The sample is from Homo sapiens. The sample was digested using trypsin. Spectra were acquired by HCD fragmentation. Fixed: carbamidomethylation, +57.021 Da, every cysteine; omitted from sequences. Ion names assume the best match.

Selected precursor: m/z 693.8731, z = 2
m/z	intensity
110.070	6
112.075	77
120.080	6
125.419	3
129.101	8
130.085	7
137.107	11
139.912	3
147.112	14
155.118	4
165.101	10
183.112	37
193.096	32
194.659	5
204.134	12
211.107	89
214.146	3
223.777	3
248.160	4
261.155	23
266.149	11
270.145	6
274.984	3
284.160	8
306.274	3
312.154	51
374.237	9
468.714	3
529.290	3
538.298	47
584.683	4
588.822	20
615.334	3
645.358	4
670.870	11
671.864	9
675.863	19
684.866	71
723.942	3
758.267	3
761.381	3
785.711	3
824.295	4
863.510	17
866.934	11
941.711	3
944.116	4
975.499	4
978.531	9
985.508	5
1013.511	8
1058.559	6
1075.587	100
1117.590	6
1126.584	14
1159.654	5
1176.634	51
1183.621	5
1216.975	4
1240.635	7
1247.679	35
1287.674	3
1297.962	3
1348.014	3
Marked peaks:
* 147.112 = y_1
* 204.134 = y_2
* 261.155 = y_3
* 374.237 = y_4
* 863.510 = y_8
* 978.531 = y_9
* 1075.587 = y_10
* 538.298 = y_10²⁺
* 1176.634 = y_11
* 588.822 = y_11²⁺
* 1247.679 = y_12
* 211.107 = b_2
* 312.154 = b_3
* 1013.511 = b_9
* 1126.584 = b_10
* 1183.621 = b_11
* 1240.635 = b_12
* 129.101 = y_1-H2O
* 130.085 = y_1-NH3
* 1058.559 = y_10-NH3
* 529.290 = y_10-H2O²⁺
* 615.334 = y_12-H2O²⁺
* 193.096 = b_2-H2O
* 112.075 = a_1
* 183.112 = a_2
* 284.160 = a_3
* 985.508 = a_9
* 684.866 = p-H2O²⁺
* 270.145 = ATP internal
* 120.080 = imm. F
Possible sequences:
  [Acetyl]-PATPDFRSVLGGK (0.99)
Mods: acetylation on the N-terminus; Formula: C62H99N17O19; Monoisotopic mass: 1385.7303 Da; Precursor error: +1.0 ppm; Cleavages seen: 9 of 12; Observed mass: 1385.732 Da